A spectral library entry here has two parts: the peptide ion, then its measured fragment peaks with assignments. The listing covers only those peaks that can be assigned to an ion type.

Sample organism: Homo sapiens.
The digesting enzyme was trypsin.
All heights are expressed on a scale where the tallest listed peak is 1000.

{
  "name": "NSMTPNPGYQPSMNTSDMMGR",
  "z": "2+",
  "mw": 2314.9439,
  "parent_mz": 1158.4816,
  "peaks": [[174.0863,50,"a2"],[199.1064,27,"internal TP"],[202.0810,120,"b2"],[212.1018,107,"internal PN"],[232.1388,49,"y2"],[233.0950,61,"internal MT"],[313.1509,33,"internal TPN"],[315.1103,35,"b3-H2O"],[318.1428,39,"internal PGY"],[320.1254,51,"internal SMT"],[333.1212,161,"b3"],[416.1550,36,"b4-H2O"],[417.1439,34,"b4-NH3"],[434.1656,131,"b4"],[446.2020,149,"internal PGYQ"],[494.2215,170,"y4"],[529.2381,54,"internal PNPGY"],[609.2528,39,"y5"],[627.2552,37,"b6-H2O"],[657.2936,65,"internal PNPGYQ"],[668.7794,26,"y12-H2O++"],[696.2761,39,"y6"],[836.3470,242,"y15++"],[911.3679,74,"y8"],[941.8921,100,"y17++"],[962.3967,37,"b9"],[992.4163,33,"y18++"],[1042.4161,44,"y9"],[1129.4458,57,"y10"],[1208.4709,52,"y11-H2O"],[1226.4916,1000,"y11"],[1337.5164,133,"y12-NH3"],[1354.5372,178,"y12"],[1517.6056,112,"y13"],[1574.6359,92,"y14"],[1654.6764,54,"y15-NH3"],[1671.6809,459,"y15"],[1882.7850,288,"y17"]]
}
Estimated confidence: 99%